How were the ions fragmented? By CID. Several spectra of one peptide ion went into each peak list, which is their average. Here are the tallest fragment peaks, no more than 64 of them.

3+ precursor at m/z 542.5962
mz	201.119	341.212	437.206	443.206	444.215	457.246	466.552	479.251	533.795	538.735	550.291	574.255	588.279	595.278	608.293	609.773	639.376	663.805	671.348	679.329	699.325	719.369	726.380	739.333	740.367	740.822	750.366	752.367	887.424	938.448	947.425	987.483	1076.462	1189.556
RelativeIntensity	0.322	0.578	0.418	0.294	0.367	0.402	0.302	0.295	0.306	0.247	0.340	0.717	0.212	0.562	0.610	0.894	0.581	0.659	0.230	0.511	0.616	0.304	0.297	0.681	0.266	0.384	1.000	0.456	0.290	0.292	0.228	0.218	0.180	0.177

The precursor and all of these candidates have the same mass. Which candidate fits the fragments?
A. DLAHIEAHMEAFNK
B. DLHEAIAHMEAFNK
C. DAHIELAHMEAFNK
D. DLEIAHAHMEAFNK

Choice A, DLAHIEAHMEAFNK. Matches (b and y ions) = 18 for A, 12 for B, 14 for C and 12 for D.

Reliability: 99%
Peak labels: 479.251 y4; 608.293 y5; 739.333 y6; 947.425 y8; 1076.462 y9; 538.735 y9++; 1189.556 y10; 595.278 y10++; 663.805 y11++; 699.325 y12++; 466.552 y12+++; 437.206 b4; 550.291 b5; 679.329 b6; 750.366 b7; 887.424 b8; 444.215 b8++; 574.255 b10++; 609.773 b11++; 201.119 a2